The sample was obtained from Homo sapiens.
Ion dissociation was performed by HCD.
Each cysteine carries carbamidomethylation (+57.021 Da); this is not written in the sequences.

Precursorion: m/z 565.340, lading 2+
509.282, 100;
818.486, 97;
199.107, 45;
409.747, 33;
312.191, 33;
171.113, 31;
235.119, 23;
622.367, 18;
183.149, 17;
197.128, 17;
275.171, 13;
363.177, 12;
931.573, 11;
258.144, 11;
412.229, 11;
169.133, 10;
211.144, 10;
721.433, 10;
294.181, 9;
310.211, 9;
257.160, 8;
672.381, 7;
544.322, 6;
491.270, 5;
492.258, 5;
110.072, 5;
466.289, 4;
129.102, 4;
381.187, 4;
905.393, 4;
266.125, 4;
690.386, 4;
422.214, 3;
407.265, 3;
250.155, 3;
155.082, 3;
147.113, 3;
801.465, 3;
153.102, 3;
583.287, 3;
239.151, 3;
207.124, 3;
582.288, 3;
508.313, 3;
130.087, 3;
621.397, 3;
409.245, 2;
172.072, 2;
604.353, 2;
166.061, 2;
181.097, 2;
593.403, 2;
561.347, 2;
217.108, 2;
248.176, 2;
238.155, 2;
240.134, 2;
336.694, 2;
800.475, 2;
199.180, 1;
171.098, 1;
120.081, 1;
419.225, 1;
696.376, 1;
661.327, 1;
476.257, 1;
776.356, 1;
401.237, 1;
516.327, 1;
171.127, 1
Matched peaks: 147.113: y1+, 275.171: y2+, 412.229: y3+, 509.282: y4+, 622.367: y5+, 721.433: y6+, 818.486: y7+, 409.747: y7++, 931.573: y8+, 466.289: y8++, 199.107: b2+, 312.191: b3+, 409.245: b4+, 508.313: b5+, 621.397: b6+, 129.102: y1-H2O+, 130.087: y1-NH3+, 257.160: y2-H2O+, 258.144: y2-NH3+, 491.270: y4-H2O+, 492.258: y4-NH3+, 801.465: y7-NH3+, 401.237: y7-NH3++, 181.097: b2-H2O+, 294.181: b3-H2O+, 171.113: a2+, 593.403: a6+, 169.133: internal PV-CO, 183.149: internal PL-CO, 197.128: internal PV, 207.124: internal PH-CO, 211.144: internal PL, 235.119: internal PH, 266.125: internal HQ, 310.211: internal LPV, 363.177: internal PHQ, 407.265: internal PLPV, 476.257: internal IPHQ, 544.322: internal PVIPH, 672.381: internal PVIPHQ, 110.072: Imm-H
Top hit: TPLPVIPHQK
Certainty: 99%
Monoisotopic mass: 1128.6655 Da | Matched intensity: 90% | Backbone bonds with an ion: 8 of 9 | Protein's organism: Homo sapiens